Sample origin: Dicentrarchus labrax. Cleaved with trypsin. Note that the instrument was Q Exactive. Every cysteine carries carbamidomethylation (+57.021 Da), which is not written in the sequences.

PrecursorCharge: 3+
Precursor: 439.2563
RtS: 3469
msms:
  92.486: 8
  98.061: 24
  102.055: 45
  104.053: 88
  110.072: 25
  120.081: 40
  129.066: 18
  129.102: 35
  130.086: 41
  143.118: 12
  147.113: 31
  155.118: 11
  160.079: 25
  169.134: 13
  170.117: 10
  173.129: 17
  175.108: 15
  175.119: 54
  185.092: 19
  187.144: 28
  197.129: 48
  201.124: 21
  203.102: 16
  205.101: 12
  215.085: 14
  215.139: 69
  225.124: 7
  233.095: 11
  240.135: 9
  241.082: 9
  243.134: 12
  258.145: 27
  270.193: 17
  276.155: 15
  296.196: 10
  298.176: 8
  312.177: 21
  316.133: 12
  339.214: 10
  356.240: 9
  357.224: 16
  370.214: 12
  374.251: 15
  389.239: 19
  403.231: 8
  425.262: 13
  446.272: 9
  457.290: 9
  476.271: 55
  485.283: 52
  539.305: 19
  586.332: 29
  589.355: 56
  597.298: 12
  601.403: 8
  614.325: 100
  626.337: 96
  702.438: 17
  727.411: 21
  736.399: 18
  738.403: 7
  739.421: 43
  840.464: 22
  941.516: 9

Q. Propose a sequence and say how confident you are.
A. RISQELLSLEK
Probability correct: 99%

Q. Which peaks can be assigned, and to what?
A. 102.055 is imm E, 129.102 is y1-H2O, 130.086 is y1-NH3, 147.113 is y1, 258.145 is y2-H2O, 270.193 is b2, 276.155 is y2, 339.214 is b3-H2O, 357.224 is b3, 389.239 is y3, 457.290 is a4, 476.271 is y4, 485.283 is b4, 586.332 is a5, 589.355 is y5, 597.298 is b5-NH3, 614.325 is b5, 702.438 is y6, 727.411 is b6

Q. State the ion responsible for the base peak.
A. It is b5 at m/z 614.325: the first 5 residues (RISQE), charge 1+.